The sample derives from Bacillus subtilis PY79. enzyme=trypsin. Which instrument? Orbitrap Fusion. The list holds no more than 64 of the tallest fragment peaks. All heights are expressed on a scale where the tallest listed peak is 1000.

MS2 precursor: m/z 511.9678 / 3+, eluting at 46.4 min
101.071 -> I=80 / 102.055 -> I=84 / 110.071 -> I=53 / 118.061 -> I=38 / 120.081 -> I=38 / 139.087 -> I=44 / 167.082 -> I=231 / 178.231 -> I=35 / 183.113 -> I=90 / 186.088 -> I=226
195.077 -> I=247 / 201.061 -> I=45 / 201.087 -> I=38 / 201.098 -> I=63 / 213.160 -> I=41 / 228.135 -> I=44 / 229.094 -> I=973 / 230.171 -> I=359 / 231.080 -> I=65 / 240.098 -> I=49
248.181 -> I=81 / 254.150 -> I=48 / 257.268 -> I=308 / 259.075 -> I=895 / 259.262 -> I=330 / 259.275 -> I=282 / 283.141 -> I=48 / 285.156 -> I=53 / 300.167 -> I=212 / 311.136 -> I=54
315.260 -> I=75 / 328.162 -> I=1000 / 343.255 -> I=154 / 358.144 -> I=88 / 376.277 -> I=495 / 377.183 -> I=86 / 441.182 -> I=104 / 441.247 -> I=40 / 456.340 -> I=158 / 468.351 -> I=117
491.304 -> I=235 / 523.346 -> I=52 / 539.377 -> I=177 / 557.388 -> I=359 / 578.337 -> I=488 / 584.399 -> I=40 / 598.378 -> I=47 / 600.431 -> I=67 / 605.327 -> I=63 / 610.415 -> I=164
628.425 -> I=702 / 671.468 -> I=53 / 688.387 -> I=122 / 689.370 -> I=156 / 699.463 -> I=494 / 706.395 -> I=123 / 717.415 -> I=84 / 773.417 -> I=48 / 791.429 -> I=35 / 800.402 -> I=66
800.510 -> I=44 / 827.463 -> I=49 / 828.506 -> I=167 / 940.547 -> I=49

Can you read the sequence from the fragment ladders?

The precursor ion (m/z 511.9678, charge 3+) has a neutral mass of 1532.882 Da.

With water plus a proton (19.018) as the starting point, the y ladder from the C-terminus reads:
y1 376.277: +357.259 = K(+229.16)
y2 491.304: +115.027 = D
y3 578.337: +87.033 = S
y4 706.395: +128.058 = Q
From the final y ion to the whole peptide (MH+): 827.49 = an open gap

We read the b series from the N-terminus, starting from a proton (1.007):
b1 343.255: +342.248 = L/I with the terminal +229.16
b2 456.340: +113.085 = L/I
b3 557.388: +101.048 = T
b4 628.425: +71.037 = A
b5 699.463: +71.038 = A
b6 828.506: +129.043 = E

Result: (tmt)-ILTAAEQSDK(tmt), 1532.882 Da (calculated). Telling L from I takes more than these masses.

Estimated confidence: confident
Assigned peaks: 101.071 is imm(Q) | 102.055 is imm(E) | 230.171 is tag ion | 315.260 is a1 | 343.255 is b1 | 376.277 is y1 | 456.340 is b2 | 491.304 is y2 | 539.377 is b3-H2O | 557.388 is b3 | 578.337 is y3 | 600.431 is a4 | 610.415 is b4-H2O | 628.425 is b4 | 671.468 is a5 | 688.387 is y4-H2O | 689.370 is y4-NH3 | 699.463 is b5 | 706.395 is y4 | 800.510 is a6 | 828.506 is b6